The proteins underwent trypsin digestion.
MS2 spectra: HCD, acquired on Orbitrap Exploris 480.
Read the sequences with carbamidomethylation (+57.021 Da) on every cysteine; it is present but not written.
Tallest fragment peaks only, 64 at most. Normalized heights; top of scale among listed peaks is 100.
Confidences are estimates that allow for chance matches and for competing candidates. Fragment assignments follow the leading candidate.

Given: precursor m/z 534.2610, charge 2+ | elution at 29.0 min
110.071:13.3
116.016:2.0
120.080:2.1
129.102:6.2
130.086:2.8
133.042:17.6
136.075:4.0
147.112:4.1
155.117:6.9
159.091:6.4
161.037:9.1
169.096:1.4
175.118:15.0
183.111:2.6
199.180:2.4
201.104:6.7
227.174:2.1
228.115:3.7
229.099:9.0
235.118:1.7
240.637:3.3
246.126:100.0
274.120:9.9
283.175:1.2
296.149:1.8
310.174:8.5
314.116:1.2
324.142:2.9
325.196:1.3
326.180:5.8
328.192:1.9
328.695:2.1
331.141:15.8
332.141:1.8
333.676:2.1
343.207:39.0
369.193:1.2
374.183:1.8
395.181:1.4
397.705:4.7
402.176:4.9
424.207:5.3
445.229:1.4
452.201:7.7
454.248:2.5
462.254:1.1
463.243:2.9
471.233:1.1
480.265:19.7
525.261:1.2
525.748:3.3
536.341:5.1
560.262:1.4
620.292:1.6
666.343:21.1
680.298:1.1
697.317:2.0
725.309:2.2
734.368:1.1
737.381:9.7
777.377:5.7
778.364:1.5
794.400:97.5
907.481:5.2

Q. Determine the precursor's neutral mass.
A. The m/z less the proton mass (1.00728), all multiplied by 2, is 1066.507 Da.

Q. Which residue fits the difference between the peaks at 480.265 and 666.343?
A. It works out to 186.078, which fits tryptophan (W) (residue mass 186.079).

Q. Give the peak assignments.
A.
246.126,a2
794.400,y7
343.207,y3
666.343,y5
480.265,y4
133.042,a1
331.141,b3
175.118,y1
110.071,imm H
274.120,b2
737.381,y6
452.201,int GAWH
159.091,imm W
326.180,y3-NH3
777.377,y7-NH3
907.481,y8
402.176,b4
397.705,y7^2+
525.748,precursor-NH3^2+
240.637,y4^2+
463.243,y4-NH3
324.142,int WH
454.248,y8^2+
725.309,b6
333.676,y5^2+
697.317,a6
296.149,int WH-CO
374.183,a4
235.118,int HP
395.181,int AWH
169.096,int PA
325.196,y3-H2O
369.193,y6^2+
525.261,precursor-H2O^2+
462.254,y4-H2O

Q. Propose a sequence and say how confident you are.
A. CIGAWHPAR, very high

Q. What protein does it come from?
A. Large ribosomal subunit protein uL3 (RPL3, P39023), residues 253 to 261 (other genes whose proteins hold it: 1).